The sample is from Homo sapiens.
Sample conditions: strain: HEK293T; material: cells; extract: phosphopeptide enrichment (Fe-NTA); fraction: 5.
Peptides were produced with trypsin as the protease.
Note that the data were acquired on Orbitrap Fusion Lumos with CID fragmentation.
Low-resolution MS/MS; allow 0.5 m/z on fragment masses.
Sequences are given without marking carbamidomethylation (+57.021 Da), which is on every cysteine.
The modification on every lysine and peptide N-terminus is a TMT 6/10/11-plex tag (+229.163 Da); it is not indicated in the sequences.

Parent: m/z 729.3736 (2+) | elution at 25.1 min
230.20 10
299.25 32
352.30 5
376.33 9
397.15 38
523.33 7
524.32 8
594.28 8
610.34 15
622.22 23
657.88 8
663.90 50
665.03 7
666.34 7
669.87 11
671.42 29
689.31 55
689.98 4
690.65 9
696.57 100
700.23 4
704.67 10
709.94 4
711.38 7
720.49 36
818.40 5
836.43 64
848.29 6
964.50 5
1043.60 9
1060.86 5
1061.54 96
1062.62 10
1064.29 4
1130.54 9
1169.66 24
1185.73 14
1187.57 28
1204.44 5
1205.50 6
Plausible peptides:
1. S(ph)PQPESFK (confidence 0.99)
Intensity explained: 44% | Bond coverage: 6 of 7 | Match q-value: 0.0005 | From protein: Proliferation marker protein Ki-67 (MKI67, P46013)
Explained peaks:
376.33 y(1)
397.15 b(1)
523.33 y(2)
524.32 b(3)-98
594.28 a(3)
610.34 y(3)
622.22 b(3)
720.49 precursor-18^2+
818.40 y(5)-18
836.43 y(5)
848.29 b(5)
964.50 y(6)
1043.60 y(7)-18
1061.54 y(7)
1062.62 y(7) 13C
1064.29 b(7)-18